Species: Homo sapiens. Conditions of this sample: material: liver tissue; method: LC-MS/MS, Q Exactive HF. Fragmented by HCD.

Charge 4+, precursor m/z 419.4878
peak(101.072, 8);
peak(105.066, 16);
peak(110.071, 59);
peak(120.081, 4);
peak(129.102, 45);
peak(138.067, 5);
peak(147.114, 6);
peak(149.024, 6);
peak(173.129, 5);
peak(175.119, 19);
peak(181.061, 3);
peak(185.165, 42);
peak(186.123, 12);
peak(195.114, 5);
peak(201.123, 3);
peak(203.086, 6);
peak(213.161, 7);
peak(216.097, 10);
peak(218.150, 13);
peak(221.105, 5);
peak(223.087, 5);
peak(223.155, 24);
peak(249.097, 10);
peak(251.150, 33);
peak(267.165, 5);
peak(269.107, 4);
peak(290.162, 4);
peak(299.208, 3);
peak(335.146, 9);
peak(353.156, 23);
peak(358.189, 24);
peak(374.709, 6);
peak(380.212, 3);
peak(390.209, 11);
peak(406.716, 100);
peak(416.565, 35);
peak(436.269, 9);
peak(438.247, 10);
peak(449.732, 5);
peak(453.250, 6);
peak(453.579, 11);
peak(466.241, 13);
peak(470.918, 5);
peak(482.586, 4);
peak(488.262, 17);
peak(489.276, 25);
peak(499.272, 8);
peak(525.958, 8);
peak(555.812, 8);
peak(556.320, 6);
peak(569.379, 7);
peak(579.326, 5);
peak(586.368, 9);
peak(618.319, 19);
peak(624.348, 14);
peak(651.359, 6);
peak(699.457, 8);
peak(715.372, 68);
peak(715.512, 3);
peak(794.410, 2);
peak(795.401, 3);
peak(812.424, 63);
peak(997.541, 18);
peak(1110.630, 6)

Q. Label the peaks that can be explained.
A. y1 +R (175.12), y3 +TN (390.21), y4 +V (489.28), y5 +E (618.32), y6 +P (715.37), y6^2 (358.19), y7 +P (812.42), y7^2 (406.72), y9 +GK (997.54), y9^2 (499.27), y10 +L (1110.63), y10^2 (555.81), y11^2 +H (624.35), y11^3 (416.57), y13^3 +SQ (488.26), y14^3 +L (525.96), b2 +VL (213.16), y7-18 (794.41), y7-17 (795.40), a2 (185.17), internal-LS-28 (173.13), internal-GK (186.12), internal-PP (195.11), internal-LS (201.12), internal-SQ (216.10), internal-HL-28 (223.16), internal-HL (251.15), internal-LGK (299.21), internal-SQH-18 (335.15), internal-SQH (353.16), internal-HLGK (436.27), internal-LSQH (466.24), imm. Q (101.07), imm. H (110.07)

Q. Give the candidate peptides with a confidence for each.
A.
1) VLSQHLGKPPEVTNR - 0.99